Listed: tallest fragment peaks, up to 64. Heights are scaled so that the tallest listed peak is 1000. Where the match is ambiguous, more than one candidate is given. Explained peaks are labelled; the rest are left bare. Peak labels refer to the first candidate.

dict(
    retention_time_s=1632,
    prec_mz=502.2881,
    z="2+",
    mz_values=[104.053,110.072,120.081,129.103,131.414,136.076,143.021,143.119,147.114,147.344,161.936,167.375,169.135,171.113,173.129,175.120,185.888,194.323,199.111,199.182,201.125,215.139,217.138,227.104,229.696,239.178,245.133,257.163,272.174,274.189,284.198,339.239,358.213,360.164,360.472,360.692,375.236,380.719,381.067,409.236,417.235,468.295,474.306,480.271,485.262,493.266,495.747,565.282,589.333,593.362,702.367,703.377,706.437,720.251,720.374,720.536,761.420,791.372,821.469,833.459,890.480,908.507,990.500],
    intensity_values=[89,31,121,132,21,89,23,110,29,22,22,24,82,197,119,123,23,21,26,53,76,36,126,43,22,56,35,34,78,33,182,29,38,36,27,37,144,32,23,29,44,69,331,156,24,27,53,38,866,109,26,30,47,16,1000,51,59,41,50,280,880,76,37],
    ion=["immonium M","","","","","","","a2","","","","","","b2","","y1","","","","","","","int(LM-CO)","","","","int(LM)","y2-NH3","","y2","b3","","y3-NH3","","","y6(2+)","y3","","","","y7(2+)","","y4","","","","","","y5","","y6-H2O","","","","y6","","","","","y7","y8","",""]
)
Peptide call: LGLMDVTVR (0.99)
Mods: none | Precursor mass error: +8.4 ppm | Matched intensity: 67% | Protein: Pyridoxal 5'-phosphate synthase subunit PdxT (pdxT, A0A8S0XUY0) | Residues the ladder does not order: none
Looks chimeric with: LSIPTKANLYSDLIAHPR [z=4] - b2 (201.125) | y2 (272.174) | y3 (409.236) | y4 (480.271) | y6 (706.437) | y7 (821.469)

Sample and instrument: The biological material was derived from Acididesulfobacillus acetoxydans. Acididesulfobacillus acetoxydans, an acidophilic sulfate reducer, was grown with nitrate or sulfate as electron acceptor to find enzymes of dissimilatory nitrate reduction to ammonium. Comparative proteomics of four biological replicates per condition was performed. Sample conditions: strain: DSM 29876; material: cells; medium: anoxic basal medium with glycerol and yeast extract; time: mid-exponential phase; treatment: nitrate as electron acceptor (20 mM nitrate). Proteolysis was carried out with trypsin. Spectra were acquired by HCD fragmentation; the instrument was Orbitrap Exploris 480.